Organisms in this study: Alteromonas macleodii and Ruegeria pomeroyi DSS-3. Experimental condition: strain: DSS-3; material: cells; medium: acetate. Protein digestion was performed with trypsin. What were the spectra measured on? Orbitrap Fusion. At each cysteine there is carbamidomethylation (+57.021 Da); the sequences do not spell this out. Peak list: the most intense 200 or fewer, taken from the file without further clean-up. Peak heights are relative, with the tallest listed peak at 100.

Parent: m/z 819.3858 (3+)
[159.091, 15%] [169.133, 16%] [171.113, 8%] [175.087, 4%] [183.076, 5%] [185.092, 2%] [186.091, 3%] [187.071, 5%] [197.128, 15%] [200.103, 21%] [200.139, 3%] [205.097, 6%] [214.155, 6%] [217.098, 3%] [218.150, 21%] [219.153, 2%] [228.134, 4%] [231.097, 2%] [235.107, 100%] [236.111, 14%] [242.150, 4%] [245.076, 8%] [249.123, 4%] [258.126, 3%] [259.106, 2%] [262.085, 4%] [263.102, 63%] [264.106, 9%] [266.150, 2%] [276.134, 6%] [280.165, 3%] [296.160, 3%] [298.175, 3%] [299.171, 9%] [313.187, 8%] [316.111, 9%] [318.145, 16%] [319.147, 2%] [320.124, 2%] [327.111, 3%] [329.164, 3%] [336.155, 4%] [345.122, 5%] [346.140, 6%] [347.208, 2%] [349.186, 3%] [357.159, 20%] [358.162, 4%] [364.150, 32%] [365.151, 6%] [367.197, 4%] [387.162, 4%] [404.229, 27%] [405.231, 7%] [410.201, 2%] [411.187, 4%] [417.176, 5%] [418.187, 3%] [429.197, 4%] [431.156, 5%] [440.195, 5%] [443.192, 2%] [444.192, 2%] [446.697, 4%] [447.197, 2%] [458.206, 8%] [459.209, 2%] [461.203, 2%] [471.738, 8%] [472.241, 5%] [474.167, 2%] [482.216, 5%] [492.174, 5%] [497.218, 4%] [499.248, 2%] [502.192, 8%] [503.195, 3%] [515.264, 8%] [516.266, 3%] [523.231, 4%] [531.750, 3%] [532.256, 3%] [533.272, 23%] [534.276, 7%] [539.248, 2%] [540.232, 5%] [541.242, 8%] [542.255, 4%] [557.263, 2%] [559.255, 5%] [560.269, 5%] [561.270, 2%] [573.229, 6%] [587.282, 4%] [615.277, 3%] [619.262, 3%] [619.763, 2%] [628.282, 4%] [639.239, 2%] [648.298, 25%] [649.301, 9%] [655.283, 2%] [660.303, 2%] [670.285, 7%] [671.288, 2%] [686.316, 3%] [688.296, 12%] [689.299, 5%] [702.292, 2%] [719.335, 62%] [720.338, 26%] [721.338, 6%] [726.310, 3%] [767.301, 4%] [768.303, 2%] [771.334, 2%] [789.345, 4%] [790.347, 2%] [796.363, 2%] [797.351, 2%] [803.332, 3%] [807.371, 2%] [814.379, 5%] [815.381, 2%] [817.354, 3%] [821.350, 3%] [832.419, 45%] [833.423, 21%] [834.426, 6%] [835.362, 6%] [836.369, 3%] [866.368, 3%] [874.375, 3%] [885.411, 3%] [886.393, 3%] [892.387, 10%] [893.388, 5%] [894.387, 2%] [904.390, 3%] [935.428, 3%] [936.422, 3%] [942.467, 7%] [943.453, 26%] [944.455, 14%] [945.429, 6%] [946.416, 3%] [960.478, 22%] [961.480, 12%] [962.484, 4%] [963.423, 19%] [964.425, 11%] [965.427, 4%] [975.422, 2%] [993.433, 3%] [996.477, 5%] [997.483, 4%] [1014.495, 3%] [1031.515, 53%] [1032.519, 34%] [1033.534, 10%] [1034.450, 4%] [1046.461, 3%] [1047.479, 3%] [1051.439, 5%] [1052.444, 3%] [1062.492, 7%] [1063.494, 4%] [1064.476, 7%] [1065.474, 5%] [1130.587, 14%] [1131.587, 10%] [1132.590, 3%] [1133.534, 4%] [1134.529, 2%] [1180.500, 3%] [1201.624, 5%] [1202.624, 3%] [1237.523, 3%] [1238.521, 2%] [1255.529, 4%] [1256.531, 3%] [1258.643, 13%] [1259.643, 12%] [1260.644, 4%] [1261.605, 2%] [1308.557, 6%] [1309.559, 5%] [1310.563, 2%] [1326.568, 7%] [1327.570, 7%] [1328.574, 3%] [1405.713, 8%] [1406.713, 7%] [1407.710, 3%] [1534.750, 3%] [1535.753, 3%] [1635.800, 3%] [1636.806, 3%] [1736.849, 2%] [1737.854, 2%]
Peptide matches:
  DFTPVCTTEFGAVAQLADEWAK [near certain]
Modifications: only the fixed ones
Elemental formula: C110H162N26O36S
Mass error: -0.4 ppm
Intensity explained: 75%
Cleavages seen: 19 of 21
Order taken from the database: D1-F2, A21-K22
Interpreted peaks:
ion	m/z
imm(W)	159.09
int(PV-CO)	169.13
int(AV)	171.11
int(AD)	187.07
int(PV)	197.13
int(AQ)	200.10
y2-H2O+	200.14
int(FG)	205.10
int(QL-CO)	214.16
y2+	218.15
y2+ isotope	219.15
int(GAV)	228.13
int(TE)	231.10
a2+	235.11
a2+ isotope	236.11
int(QL)	242.15
int(DE)	245.08
int(FT)	249.12
int(CT)	262.09
b2+	263.10
b2+ isotope	264.11
int(FGA)	276.13
int(TPV-H2O)	280.17
int(TPV)	298.18
int(VAQ)	299.17
int(AQL)	313.19
int(ADE)	316.11
a3+	336.16
b3-H2O+	346.14
int(PVC)	357.16
int(PVC) isotope	358.16
b3+	364.15
b3+ isotope	365.15
y3+	404.23
y3+ isotope	405.23
int(LADE)	429.20
int(DEW)	431.16
b4-H2O+	443.19
int(TPVC)	458.21
int(TPVC) isotope	459.21
b4+	461.20
y8-H2O++	471.74
y8-H2O++ isotope	472.24
int(CTTE)	492.17
int(ADEW)	502.19
int(ADEW) isotope	503.20
y4-H2O+	515.26
y4-H2O+ isotope	516.27
y4+	533.27
y4+ isotope	534.28
b5-H2O+	542.26
int(PVCTT)	559.26
b5+	560.27
b5+ isotope	561.27
y5+	648.30
y5+ isotope	649.30
int(PVCTTE)	688.30
int(PVCTTE) isotope	689.30
b6-H2O+	702.29
y6+	719.34
y6+ isotope	720.34
y6+ 2nd isotope	721.34
b7-H2O+	803.33
b7+	821.35
y7+	832.42
y7+ isotope	833.42
y7+ 2nd isotope	834.43
b8-H2O+	904.39
y8-H2O+	942.47
y8-NH3+	943.45
y8-NH3+ isotope	944.46
y8+	960.48
y8+ isotope	961.48
y8+ 2nd isotope	962.48
y9-NH3+	1014.50
y9+	1031.52
y9+ isotope	1032.52
b9+	1051.44
b9+ isotope	1052.44
y10+	1130.59
y10+ isotope	1131.59
y10+ 2nd isotope	1132.59
b10-H2O+	1180.50
y11+	1201.62
y11+ isotope	1202.62
b11-H2O+	1237.52
b11-H2O+ isotope	1238.52
b11+	1255.53
b11+ isotope	1256.53
y12+	1258.64
y12+ isotope	1259.64
y12+ 2nd isotope	1260.64
b12-H2O+	1308.56
b12-H2O+ isotope	1309.56
b12-H2O+ 2nd isotope	1310.56
b12+	1326.57
b12+ isotope	1327.57
b12+ 2nd isotope	1328.57
y13+	1405.71
y13+ isotope	1406.71
y13+ 2nd isotope	1407.71
y14+	1534.75
y14+ isotope	1535.75
y15+	1635.80
y15+ isotope	1636.81
y16+	1736.85
y16+ isotope	1737.85